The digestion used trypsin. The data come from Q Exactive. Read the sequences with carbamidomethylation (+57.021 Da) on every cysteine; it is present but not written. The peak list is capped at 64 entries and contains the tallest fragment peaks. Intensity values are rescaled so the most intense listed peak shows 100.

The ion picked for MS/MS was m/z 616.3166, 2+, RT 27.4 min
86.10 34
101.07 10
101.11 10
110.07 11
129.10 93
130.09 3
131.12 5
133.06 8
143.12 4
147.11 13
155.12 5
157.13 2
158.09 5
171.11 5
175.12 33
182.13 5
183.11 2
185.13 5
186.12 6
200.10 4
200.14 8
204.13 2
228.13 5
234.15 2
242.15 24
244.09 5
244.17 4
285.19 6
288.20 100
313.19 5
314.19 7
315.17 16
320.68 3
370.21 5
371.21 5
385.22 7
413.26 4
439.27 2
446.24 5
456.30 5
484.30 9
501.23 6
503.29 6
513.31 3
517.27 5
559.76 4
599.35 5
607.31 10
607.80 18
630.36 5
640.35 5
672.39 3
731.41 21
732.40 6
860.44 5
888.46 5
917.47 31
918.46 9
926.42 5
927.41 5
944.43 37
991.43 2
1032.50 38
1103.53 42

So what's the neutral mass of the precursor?
The m/z less the proton mass (1.00728), all multiplied by 2, is 1230.619 Da.

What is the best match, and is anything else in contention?
  KADGETINDLR [99%]

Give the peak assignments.
175.12 = y1, 288.20 = y2, 517.27 = y4, 630.36 = y5, 731.41 = y6, 860.44 = y7, 917.47 = y8, 1032.50 = y9, 1103.53 = y10, 200.14 = b2, 315.17 = b3, 501.23 = b5, 944.43 = b9, 158.09 = y1-NH3, 182.13 = b2-H2O, 183.11 = b2-NH3, 926.42 = b9-H2O, 927.41 = b9-NH3, 101.11 = a1, 607.31 = p-H2O(2+), 607.80 = p-NH3(2+), 228.13 = internal IN, 244.09 = internal ADG, 86.10 = immonium L/I

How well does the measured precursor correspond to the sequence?
Against the calculated m/z of 616.3175, the error is -1.4 ppm.

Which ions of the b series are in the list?
b2, b3, b5 and b9.